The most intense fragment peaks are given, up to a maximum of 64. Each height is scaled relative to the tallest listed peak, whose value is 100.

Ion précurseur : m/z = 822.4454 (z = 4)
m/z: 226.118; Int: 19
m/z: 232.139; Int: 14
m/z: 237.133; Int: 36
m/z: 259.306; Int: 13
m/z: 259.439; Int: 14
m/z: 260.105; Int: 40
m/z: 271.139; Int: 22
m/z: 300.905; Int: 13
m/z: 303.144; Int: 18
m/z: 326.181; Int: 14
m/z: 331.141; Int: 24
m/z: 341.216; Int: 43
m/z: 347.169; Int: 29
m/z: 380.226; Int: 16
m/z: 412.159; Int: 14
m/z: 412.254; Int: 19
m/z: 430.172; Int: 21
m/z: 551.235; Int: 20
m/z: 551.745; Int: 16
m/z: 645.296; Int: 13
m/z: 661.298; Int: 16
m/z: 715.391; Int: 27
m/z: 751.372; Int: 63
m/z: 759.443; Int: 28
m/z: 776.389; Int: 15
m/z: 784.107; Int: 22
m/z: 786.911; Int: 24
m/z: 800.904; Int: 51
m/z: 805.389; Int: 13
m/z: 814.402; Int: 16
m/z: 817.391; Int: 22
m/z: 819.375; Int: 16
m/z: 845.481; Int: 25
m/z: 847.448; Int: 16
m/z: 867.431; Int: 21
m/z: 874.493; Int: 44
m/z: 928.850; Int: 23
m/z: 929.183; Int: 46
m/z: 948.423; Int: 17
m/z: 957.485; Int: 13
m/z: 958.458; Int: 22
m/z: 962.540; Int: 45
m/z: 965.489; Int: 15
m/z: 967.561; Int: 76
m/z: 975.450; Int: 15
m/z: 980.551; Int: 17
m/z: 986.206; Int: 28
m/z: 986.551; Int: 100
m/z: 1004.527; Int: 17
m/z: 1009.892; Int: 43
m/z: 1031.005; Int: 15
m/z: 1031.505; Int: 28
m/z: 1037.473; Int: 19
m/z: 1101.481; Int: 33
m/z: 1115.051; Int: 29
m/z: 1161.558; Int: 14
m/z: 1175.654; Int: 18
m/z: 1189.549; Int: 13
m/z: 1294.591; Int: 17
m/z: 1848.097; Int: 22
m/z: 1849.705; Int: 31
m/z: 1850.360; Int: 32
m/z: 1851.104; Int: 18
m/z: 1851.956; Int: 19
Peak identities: 967.561 y(17) 2+; 1175.654 y(21) 2+; 784.107 y(21) 3+; 845.481 y(23) 3+; 874.493 y(24) 3+; 928.850 y(25) 3+; 962.540 y(26) 3+; 1009.892 y(28) 3+; 260.105 b(3); 331.141 b(4); 776.389 b(16) 2+; 929.183 y(25) 3+ 13C
Possible sequences:
1) GAMAATYSALNSSKPTPQLKPIESSILAQRR (high, 90%)
Mods: none
Elemental formula: C142H240N42O45S
Precursor error: +0.7 ppm
Explained intensity: 26%
Order not shown by the fragments: G1-M3, A9-L10, N11-K14, P15-T16, P17-R31

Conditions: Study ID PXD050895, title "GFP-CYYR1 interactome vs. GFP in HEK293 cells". Species of origin: Homo sapiens. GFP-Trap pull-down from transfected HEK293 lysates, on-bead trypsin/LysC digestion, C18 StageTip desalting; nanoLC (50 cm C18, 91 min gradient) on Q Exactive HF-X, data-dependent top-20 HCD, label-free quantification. Recorded for this sample: strain: HEK293; material: cell lysate; extract: GFP-Trap affinity pull-down. The digesting enzyme was trypsin. Fragment spectra were generated by HCD and measured on Q Exactive HF-X.